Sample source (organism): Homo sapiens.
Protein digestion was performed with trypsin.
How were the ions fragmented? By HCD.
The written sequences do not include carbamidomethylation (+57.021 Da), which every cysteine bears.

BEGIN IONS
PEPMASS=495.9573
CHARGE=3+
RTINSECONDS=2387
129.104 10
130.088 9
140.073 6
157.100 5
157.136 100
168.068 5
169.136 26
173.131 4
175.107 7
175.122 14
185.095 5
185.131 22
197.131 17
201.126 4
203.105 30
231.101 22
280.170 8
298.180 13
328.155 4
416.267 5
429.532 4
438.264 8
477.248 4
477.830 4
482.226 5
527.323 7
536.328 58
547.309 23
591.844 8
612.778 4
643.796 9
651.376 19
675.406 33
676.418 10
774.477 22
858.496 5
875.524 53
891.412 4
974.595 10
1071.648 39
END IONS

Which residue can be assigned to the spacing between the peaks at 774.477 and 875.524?
A residue mass of 101.048, that of threonine (T), matches the observed gap of 101.047.

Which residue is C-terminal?
Residue: arginine (R).

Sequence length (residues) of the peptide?
Peptide length = 13 residues.

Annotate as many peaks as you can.
175.122	y1 +R
416.267	y3 +QL
547.309	y4 +M
675.406	y5 +K
774.477	y6 +V
875.524	y7 +T
438.264	y7++
974.595	y8 +V
1071.648	y9 +P
536.328	y9++
651.376	y11++ +TE
185.131	b2 +AI
858.496	y7-NH3
527.323	y9-H2O++
591.844	y10-H2O++
157.136	a2
169.136	int PV-CO
173.131	int VT-CO
197.131	int PV
201.126	int VT
203.105	int TE-CO
231.101	int TE
280.170	int PVT-H2O
298.180	int PVT
328.155	int TEP

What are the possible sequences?
1. AITEPVTVKMQLR: 99%

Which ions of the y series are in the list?
y1, y3, y4, y5, y6, y7, y8, y9 and y11.